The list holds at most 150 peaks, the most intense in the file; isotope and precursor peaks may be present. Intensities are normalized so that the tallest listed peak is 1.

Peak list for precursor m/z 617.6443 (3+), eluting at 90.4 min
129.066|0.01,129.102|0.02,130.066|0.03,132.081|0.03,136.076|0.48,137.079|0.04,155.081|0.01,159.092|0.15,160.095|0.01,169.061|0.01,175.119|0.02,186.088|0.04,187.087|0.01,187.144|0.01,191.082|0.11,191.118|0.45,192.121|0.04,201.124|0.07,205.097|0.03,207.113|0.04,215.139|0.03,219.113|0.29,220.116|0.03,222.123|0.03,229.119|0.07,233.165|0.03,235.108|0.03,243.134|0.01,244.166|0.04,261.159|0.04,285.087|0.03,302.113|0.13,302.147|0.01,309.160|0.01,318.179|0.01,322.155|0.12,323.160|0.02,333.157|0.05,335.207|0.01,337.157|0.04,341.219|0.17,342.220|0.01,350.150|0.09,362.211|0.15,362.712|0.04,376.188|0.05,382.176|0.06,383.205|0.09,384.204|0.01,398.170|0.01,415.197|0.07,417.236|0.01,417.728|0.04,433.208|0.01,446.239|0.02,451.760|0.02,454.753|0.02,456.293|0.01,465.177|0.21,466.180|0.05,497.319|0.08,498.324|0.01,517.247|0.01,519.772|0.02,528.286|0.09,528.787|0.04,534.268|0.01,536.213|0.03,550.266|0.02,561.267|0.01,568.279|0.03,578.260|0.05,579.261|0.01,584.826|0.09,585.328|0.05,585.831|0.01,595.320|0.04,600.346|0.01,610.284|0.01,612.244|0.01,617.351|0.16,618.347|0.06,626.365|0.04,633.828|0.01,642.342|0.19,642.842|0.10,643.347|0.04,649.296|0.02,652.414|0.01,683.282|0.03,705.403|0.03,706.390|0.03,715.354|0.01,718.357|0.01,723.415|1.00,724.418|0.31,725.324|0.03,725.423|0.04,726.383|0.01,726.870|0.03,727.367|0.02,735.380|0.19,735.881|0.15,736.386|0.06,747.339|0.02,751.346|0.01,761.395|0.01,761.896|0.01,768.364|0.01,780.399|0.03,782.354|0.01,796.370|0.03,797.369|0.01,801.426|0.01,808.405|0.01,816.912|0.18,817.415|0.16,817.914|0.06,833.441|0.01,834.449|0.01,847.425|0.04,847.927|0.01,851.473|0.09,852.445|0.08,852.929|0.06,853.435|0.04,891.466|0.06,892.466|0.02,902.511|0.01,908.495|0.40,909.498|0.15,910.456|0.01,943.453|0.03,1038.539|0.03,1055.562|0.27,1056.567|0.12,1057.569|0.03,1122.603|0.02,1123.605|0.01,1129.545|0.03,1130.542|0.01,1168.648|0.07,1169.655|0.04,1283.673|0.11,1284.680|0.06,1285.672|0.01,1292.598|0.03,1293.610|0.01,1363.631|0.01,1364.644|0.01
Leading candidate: FAYWDLFGQPERPPK
Estimated probability: 99%
Other contenders: -
Chemical formula: C90H123N21O22
Theoretical neutral mass: 1849.9152 Da
Mass error: -2.2 ppm
Backbone bonds with an ion: 12 of 14
Observed mass: 1849.911 Da
Order taken from the database: F1-A2, P14-K15
Fragment annotation: 129.10 (y1-H2O); 136.08 (imm(Y)); 137.08 (imm(Y) iso1); 159.09 (imm(W)); 160.10 (imm(W) iso1); 186.09 (internal GQ); 191.12 (a2); 192.12 (a2 iso1); 201.12 (internal DL-CO); 205.10 (internal FG); 207.11 (internal AY-CO); 219.11 (b2); 220.12 (b2 iso1); 229.12 (internal DL); 233.17 (internal LF-CO); 235.11 (internal AY); 244.17 (y2); 261.16 (internal LF); 302.11 (internal WD); 318.18 (internal LFG); 322.16 (internal YW-CO); 323.16 (internal YW-CO iso1); 333.16 (internal FGQ); 341.22 (y3); 342.22 (y3 iso1); 350.15 (internal YW); 362.21 (y6^2); 362.71 (y6^2 iso1); 376.19 (internal DLF); 382.18 (b3); 383.21 (internal PER); 384.20 (internal PER iso1); 415.20 (internal WDL); 417.24 (y7-H2O^2); 417.73 (y7-NH3^2); 433.21 (internal DLFG); 446.24 (y8-NH3^2); 454.75 (y8^2); 465.18 (internal YWD); 466.18 (internal YWD iso1); 497.32 (y4); 498.32 (y4 iso1); 519.77 (y9-NH3^2); 528.29 (y9^2); 528.79 (y9^2 iso1); 536.21 (internal AYWD); 578.26 (internal YWDL); 579.26 (internal YWDL iso1); 584.83 (y10^2); 585.33 (y10^2 iso1); 585.83 (y10^2 iso2); 626.37 (y5); 633.83 (y11-NH3^2); 642.34 (y11^2); 642.84 (y11^2 iso1); 643.35 (y11^2 iso2); 683.28 (b5); 705.40 (y6-H2O); 706.39 (y6-NH3); 723.42 (y6); 724.42 (y6 iso1); 725.42 (y6 iso2); 726.38 (y12-H2O^2); 726.87 (y12-NH3^2); 727.37 (y12-NH3^2 iso1); 735.38 (y12^2); 735.88 (y12^2 iso1); 736.39 (y12^2 iso2); 747.34 (b12-NH3^2); 796.37 (b6); 797.37 (b6 iso1); 808.41 (y13-NH3^2); 816.91 (y13^2); 817.42 (y13^2 iso1); 817.91 (y13^2 iso2); 834.45 (y7-NH3); 851.47 (y7); 891.47 (y8-NH3); 892.47 (y8-NH3 iso1); 908.50 (y8); 909.50 (y8 iso1); 1038.54 (y9-NH3); 1055.56 (y9); 1056.57 (y9 iso1); 1057.57 (y9 iso2); 1168.65 (y10); 1169.66 (y10 iso1); 1283.67 (y11); 1284.68 (y11 iso1); 1285.67 (y11 iso2)

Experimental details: Species: Methylocystis hydrogenophila. Sample details: strain: SC2; material: cells. The proteins underwent trypsin digestion. Recorded on Q Exactive.